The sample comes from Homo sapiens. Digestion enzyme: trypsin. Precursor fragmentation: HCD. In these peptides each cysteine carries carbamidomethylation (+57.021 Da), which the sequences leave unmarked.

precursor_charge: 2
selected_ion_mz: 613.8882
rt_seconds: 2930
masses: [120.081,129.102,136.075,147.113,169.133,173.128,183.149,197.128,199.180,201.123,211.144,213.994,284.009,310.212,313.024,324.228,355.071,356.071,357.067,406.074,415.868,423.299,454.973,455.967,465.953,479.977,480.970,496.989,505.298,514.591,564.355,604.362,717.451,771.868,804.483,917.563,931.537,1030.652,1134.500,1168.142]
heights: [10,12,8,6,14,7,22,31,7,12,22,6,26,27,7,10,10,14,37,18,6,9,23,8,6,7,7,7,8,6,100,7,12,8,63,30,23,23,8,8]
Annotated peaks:
| m/z | ion |
|---|---|
| 129.102 | y1-H2O |
| 147.113 | y1 |
| 169.133 | a2 |
| 173.128 | internal IS-CO |
| 183.149 | internal PL-CO |
| 197.128 | b2 |
| 201.123 | internal IS |
| 211.144 | internal PL |
| 310.212 | b3 |
| 324.228 | internal PLI |
| 423.299 | b4 |
| 505.298 | y4 |
| 564.355 | y10 2+ |
| 604.362 | y5 |
| 717.451 | y6 |
| 804.483 | y7 |
| 917.563 | y8 |
| 1030.652 | y9 |
Proposed peptides:
#1 VPLISIVTKEK	99%
Modified residues: none; Formula: C57H103N13O16; Calculated monoisotopic mass: 1225.7646 Da; Error: -2.2 ppm; Intensity explained: 62%; Protein match: Cytochrome P450 2U1 (CYP2U1, Q7Z449); Protein positions: 153-163; Taxon: Homo sapiens; Stretches of unproven order: T8-E10